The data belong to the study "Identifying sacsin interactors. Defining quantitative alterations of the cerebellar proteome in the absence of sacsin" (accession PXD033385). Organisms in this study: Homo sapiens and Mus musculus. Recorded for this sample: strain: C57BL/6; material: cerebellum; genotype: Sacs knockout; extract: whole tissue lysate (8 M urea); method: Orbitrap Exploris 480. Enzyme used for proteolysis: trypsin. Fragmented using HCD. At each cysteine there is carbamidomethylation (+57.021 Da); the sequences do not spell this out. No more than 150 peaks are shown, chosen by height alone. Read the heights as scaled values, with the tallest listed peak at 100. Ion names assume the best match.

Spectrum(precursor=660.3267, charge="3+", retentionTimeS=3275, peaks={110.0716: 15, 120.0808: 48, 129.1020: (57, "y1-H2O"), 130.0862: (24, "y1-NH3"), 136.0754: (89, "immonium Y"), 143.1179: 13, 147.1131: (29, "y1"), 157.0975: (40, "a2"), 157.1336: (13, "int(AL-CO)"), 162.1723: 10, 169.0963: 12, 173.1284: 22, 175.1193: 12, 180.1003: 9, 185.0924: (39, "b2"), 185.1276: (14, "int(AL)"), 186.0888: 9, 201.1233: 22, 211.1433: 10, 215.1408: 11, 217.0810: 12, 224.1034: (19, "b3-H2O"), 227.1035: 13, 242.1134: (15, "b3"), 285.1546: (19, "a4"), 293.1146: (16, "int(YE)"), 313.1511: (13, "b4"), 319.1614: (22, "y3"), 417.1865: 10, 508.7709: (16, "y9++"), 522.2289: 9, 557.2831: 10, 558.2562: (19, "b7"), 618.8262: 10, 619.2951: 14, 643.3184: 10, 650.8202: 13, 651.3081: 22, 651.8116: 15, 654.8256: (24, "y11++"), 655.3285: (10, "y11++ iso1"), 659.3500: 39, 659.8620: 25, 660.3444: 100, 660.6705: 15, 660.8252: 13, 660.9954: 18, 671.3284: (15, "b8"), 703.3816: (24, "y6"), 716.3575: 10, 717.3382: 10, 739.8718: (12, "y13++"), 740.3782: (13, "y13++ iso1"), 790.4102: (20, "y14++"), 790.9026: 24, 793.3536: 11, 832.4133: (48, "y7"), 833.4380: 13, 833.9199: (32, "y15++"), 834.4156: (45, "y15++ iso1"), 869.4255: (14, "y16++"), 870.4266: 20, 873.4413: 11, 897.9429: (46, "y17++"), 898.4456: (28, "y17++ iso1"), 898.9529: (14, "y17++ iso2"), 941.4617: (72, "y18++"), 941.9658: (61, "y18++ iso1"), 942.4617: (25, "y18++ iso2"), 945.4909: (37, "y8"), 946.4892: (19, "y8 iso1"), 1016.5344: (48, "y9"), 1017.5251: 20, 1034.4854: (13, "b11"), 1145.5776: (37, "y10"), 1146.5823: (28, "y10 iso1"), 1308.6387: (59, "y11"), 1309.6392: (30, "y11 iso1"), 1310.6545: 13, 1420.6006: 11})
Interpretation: PSGASTGIYEALELRDGDK [0.99]
Mods: none
Calculated mass: 1977.9643 Da
Intensity explained: 64%
Backbone bonds with an ion: 15 of 18
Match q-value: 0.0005
Neutral mass: 1977.958 Da
Peptide ends: one end was not made by the enzyme